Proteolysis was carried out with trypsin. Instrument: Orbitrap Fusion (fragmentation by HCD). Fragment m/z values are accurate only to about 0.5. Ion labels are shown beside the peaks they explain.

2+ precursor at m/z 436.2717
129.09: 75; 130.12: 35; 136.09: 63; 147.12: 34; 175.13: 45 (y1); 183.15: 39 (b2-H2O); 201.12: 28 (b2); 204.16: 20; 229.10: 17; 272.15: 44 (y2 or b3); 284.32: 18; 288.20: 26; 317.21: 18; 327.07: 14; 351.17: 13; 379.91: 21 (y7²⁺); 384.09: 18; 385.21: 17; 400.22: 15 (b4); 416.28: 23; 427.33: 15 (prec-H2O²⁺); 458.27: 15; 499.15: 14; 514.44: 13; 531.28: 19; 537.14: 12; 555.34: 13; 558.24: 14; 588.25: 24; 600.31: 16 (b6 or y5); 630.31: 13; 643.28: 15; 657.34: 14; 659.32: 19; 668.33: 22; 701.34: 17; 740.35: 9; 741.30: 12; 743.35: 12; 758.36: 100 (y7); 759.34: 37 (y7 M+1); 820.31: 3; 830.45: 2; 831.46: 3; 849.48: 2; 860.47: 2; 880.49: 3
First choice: ISAKVTPR
Estimated confidence: favoured, 65%
Runners-up: ISALLQAR, outside chance, 25%; KIVDQIR, outside chance, 5%
Different peptides fit this precursor.